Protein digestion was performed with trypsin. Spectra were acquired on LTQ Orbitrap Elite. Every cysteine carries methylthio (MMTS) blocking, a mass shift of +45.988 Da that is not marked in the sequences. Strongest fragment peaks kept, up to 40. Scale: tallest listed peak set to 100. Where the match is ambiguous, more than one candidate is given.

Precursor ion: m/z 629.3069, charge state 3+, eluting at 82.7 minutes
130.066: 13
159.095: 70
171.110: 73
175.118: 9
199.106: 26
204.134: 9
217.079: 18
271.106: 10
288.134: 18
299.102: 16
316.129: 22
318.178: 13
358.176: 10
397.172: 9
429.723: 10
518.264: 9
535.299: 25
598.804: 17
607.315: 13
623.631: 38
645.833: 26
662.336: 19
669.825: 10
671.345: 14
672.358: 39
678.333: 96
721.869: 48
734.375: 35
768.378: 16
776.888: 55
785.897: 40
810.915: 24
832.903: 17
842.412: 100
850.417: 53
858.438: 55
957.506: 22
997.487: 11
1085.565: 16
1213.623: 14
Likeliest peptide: WEQTQQQVWHNVFR
Confidence: 99%
Molecular formula: C86H120N26O23
Monoisotopic mass: 1884.9020 Da
Mass error: -1.6 ppm
Share of listed intensity explained: 45%
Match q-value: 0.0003
Peak assignments: [(175.118, "y1"), (288.134, "a2"), (316.129, "b2"), (429.723, "y6^2"), (535.299, "y4"), (598.804, "y9-NH3^2"), (607.315, "y9^2"), (623.631, "p-NH3^3"), (671.345, "y10^2"), (672.358, "y5"), (721.869, "y11^2"), (776.888, "y12-H2O^2"), (785.897, "y12^2"), (850.417, "y13^2"), (858.438, "y6"), (957.506, "y7"), (1085.565, "y8"), (1213.623, "y9")]